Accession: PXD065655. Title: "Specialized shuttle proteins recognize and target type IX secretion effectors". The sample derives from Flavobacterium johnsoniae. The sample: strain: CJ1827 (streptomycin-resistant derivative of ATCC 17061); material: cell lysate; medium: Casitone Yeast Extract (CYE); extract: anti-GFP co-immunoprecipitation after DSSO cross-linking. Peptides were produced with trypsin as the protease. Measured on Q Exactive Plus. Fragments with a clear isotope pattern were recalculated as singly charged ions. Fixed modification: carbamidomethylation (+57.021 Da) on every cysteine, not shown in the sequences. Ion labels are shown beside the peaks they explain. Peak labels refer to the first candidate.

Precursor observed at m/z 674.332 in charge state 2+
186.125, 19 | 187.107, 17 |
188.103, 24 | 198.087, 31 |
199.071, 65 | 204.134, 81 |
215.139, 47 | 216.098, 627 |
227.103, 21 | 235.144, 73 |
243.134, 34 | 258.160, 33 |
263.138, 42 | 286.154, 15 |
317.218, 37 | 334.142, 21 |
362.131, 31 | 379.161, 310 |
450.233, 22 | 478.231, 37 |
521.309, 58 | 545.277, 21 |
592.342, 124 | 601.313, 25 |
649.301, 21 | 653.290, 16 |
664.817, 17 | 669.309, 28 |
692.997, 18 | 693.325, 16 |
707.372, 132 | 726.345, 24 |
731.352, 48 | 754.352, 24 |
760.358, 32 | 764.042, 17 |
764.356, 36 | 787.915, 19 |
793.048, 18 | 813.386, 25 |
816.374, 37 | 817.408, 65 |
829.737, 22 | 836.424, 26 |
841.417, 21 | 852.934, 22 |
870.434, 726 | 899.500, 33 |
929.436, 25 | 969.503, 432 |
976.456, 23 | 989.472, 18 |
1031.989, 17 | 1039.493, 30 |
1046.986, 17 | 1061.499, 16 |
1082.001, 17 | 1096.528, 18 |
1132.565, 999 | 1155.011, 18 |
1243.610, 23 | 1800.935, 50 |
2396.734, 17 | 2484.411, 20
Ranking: not identified
Neutral mass: 1346.649 Da